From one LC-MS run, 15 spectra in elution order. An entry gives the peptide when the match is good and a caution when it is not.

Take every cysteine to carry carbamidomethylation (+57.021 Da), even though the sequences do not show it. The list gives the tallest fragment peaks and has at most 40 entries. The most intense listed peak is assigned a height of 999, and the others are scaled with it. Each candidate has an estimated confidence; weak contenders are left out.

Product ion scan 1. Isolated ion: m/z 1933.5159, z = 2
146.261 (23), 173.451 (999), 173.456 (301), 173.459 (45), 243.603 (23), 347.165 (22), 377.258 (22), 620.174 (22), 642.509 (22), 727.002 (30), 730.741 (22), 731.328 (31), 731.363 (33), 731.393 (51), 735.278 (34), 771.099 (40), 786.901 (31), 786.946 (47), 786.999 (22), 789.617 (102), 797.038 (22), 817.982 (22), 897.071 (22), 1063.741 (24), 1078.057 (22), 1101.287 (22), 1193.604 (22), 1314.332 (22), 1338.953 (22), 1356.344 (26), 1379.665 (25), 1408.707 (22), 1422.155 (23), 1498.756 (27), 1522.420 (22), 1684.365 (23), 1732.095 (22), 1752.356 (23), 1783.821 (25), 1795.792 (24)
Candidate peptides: no reliable match
Observed mass: 3865.017 Da

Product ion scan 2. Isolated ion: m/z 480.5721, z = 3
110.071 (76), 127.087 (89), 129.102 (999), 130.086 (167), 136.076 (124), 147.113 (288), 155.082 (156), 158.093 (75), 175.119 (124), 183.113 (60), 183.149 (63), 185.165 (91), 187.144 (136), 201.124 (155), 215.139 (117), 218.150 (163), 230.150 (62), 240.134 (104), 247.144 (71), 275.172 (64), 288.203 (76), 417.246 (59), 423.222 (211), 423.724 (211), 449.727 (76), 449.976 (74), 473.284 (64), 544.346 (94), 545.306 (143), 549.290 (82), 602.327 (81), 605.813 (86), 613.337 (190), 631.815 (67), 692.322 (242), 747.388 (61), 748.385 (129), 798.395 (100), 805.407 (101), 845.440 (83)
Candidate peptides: {"NANQLTPHAMSQK": 0.70}
Observed mass: 1438.694 Da
Marked peaks: 110.071 = imm H; 129.102 = y1-H2O; 130.086 = y1-NH3; 147.113 = y1; 158.093 = a2; 275.172 = y2; 798.395 = y7

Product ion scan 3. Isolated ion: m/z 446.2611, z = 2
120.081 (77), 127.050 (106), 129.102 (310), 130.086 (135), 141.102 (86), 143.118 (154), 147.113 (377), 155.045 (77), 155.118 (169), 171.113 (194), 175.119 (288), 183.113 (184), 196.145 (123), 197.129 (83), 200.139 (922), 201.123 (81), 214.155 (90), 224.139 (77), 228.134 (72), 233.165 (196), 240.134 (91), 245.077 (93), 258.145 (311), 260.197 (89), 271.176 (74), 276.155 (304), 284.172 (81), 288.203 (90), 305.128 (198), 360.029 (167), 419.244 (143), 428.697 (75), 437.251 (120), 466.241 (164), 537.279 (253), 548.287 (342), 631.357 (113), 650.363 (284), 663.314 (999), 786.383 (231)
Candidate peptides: {"FLFTVHK": 0.55}
Observed mass: 890.508 Da
Marked peaks: 120.081 = imm F; 129.102 = y1-H2O; 130.086 = y1-NH3; 147.113 = y1; 233.165 = a2; 284.172 = y2; 437.251 = precursor-H2O++; 631.357 = y5

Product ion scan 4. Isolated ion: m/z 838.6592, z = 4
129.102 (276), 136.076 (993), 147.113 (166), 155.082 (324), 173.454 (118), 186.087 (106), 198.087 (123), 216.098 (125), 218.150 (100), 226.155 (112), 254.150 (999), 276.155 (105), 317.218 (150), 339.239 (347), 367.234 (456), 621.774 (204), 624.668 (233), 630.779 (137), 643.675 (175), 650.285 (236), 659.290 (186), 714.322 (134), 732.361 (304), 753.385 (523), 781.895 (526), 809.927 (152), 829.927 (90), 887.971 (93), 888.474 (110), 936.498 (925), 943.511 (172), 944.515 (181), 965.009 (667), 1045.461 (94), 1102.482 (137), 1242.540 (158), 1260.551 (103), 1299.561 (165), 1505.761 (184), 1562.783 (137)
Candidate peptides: unassigned
Observed mass: 3350.608 Da

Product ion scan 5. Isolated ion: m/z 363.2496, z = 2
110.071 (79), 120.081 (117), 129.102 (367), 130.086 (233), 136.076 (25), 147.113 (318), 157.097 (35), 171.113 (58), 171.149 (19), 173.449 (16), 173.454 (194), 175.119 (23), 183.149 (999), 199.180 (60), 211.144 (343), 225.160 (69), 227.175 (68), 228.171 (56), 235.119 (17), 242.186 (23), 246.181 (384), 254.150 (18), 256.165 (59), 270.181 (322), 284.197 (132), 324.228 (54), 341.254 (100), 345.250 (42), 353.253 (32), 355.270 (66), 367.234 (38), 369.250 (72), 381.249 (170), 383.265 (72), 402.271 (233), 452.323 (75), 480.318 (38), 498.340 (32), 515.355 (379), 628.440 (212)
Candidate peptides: unassigned
Observed mass: 724.485 Da

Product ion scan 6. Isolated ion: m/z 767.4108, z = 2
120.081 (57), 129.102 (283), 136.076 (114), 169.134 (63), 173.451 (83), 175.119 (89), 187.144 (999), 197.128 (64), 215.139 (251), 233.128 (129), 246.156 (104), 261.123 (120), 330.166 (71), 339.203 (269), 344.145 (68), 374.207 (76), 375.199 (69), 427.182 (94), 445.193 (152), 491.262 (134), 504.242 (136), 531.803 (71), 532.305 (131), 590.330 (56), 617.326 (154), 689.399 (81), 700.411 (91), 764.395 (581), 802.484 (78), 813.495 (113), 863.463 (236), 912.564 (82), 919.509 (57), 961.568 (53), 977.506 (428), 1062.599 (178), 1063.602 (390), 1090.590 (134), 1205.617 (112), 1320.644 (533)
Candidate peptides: not identified
Observed mass: 1532.807 Da

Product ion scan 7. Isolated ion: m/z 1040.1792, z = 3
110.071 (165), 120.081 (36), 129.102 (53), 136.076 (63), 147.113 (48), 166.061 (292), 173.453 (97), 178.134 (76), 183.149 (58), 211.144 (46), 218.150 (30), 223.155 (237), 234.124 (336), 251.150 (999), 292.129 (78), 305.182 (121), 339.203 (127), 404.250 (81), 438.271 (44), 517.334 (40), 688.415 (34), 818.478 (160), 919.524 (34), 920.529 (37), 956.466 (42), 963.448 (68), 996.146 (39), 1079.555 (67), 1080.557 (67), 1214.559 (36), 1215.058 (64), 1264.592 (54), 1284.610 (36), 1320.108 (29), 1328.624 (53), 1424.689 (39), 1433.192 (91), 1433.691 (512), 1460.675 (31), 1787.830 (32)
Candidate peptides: not identified
Observed mass: 3117.516 Da
Part of the spectrum fits: LHPLQVSWMVHGAAQCGYCTPGFIVSAK, 3+, precursor 1038.85. Ions: 147.113 = y1; 218.150 = y2; 251.150 = b2; 305.182 = y3; 404.250 = y4; 517.334 = y5; 688.415 = b6; 818.478 = y8; 919.524 = y9; 1079.555 = y10

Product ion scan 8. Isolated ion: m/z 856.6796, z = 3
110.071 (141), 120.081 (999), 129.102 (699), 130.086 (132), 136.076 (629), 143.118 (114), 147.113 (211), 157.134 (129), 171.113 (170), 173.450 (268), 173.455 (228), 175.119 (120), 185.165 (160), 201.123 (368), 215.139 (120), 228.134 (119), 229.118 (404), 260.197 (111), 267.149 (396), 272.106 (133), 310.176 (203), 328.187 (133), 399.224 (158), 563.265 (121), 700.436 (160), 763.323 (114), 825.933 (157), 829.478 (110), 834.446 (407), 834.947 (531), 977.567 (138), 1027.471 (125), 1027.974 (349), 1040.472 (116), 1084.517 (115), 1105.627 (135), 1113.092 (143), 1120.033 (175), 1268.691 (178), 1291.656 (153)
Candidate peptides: unidentified
Observed mass: 2567.017 Da

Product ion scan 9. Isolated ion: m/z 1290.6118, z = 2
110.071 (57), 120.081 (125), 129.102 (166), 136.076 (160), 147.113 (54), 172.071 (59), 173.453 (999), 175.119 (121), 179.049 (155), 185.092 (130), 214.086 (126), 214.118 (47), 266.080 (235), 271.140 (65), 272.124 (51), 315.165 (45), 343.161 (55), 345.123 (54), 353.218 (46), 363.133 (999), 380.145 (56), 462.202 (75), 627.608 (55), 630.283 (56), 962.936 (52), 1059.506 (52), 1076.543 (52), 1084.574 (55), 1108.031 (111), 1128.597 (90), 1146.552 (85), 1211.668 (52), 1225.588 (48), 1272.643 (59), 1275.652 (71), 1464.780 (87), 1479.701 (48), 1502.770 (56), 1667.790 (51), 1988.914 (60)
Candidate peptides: no reliable match
Observed mass: 2579.209 Da

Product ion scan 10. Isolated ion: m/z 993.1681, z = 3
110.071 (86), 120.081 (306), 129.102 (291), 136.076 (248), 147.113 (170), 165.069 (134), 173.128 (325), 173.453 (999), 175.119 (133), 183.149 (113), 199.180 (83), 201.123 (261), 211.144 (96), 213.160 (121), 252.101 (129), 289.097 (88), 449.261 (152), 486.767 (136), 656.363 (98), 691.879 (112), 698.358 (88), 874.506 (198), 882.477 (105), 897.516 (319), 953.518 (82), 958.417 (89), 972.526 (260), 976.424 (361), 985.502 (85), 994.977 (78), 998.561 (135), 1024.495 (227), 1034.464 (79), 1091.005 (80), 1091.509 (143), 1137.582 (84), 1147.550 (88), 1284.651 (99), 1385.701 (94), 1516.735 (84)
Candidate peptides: no confident match
Observed mass: 2976.482 Da

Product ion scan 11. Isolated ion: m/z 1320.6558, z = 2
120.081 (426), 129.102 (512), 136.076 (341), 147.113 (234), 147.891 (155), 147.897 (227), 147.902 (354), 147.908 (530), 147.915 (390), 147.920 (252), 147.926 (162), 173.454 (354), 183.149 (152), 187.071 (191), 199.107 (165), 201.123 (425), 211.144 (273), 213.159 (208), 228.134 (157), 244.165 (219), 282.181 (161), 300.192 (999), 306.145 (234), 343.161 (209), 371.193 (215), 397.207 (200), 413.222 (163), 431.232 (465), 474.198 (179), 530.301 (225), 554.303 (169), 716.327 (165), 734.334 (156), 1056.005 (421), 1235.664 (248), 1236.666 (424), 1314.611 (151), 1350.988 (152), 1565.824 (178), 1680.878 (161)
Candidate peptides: not identified
Observed mass: 2639.297 Da

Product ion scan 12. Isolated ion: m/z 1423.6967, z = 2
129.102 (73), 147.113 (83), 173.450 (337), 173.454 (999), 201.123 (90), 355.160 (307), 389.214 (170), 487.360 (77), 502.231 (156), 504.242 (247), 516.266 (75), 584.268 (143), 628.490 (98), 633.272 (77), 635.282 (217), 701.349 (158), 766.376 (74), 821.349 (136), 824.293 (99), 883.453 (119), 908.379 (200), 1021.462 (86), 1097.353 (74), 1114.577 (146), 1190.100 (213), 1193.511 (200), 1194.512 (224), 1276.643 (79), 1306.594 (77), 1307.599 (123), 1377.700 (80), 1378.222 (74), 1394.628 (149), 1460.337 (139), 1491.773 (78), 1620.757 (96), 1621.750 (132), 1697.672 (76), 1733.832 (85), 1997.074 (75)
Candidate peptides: unknown
Observed mass: 2845.379 Da

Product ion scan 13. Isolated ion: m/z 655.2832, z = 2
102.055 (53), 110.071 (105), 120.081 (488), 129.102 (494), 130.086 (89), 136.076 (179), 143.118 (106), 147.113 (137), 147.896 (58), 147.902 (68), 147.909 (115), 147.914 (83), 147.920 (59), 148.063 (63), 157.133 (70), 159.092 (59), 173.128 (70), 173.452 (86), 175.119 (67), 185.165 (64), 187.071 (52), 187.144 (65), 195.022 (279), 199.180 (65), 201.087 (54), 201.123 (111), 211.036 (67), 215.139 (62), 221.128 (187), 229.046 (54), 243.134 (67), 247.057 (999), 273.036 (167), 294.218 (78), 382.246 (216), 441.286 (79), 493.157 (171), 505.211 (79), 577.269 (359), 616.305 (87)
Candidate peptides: no reliable match
Observed mass: 1308.552 Da

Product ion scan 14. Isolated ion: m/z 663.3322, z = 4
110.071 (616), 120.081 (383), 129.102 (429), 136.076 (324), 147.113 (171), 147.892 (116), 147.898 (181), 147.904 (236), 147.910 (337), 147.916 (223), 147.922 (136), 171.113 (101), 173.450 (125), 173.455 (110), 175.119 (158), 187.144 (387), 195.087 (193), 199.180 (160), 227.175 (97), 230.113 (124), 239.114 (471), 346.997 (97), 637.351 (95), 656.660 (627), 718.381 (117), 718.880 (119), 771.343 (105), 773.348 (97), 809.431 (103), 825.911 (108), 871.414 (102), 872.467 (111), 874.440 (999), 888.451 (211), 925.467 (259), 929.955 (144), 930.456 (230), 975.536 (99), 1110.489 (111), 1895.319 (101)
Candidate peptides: unknown
Observed mass: 2649.300 Da

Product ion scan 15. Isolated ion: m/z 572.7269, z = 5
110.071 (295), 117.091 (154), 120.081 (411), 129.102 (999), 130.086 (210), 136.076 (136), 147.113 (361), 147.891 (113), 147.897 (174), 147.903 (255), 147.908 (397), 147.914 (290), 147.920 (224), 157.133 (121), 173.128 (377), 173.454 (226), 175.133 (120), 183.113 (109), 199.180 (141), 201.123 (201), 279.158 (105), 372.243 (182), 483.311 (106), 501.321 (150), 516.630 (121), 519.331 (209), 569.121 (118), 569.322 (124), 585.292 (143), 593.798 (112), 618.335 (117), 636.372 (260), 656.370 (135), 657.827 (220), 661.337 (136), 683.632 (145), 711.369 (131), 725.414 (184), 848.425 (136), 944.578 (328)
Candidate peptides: unknown
Observed mass: 2858.598 Da

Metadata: Species in the dataset: Sulfurospirillum multivorans and Sulfurospirillum cavolei NBRC 109482. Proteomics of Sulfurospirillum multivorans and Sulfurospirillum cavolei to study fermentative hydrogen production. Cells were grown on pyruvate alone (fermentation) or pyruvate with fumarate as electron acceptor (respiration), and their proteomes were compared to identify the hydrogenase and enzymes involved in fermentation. Recorded for this sample: material: cells; extract: crude extract, short SDS gel cleanup. Enzyme used for proteolysis: trypsin. Setup: Orbitrap Fusion, HCD.